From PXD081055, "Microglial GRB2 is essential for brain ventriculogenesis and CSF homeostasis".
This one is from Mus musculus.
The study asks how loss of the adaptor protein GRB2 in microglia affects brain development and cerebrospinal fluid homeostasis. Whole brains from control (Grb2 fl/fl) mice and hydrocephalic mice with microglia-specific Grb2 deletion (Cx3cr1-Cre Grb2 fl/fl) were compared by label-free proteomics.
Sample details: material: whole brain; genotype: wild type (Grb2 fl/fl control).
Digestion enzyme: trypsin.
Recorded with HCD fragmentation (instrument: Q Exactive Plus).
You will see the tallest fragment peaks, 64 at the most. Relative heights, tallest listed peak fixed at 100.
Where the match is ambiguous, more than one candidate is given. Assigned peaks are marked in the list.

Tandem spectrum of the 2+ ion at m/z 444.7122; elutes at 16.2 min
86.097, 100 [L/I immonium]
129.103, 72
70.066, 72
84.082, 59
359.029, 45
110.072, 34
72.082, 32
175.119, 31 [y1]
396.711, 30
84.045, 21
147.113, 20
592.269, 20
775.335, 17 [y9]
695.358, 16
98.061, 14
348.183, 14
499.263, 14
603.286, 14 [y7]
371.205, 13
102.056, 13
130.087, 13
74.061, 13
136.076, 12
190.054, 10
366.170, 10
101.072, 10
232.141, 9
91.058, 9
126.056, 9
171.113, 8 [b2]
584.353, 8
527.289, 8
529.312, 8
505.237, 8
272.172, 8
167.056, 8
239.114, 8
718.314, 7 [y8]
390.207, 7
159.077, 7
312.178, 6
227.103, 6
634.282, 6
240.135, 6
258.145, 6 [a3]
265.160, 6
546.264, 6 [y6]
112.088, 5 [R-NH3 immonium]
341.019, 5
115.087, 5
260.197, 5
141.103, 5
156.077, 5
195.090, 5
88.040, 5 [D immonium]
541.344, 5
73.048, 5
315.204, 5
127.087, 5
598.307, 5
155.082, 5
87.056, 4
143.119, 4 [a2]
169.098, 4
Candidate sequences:
- IGDGGGAADR	85%
- other	15%
Chemical formula: C34H57N13O15; Theoretical neutral mass: 887.4097 Da; Precursor error: +0.2 ppm; Matched intensity: 21%; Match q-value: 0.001; Source protein: Transitional endoplasmic reticulum ATPase (Vcp, Q01853); Residues the ladder does not order: G5-D9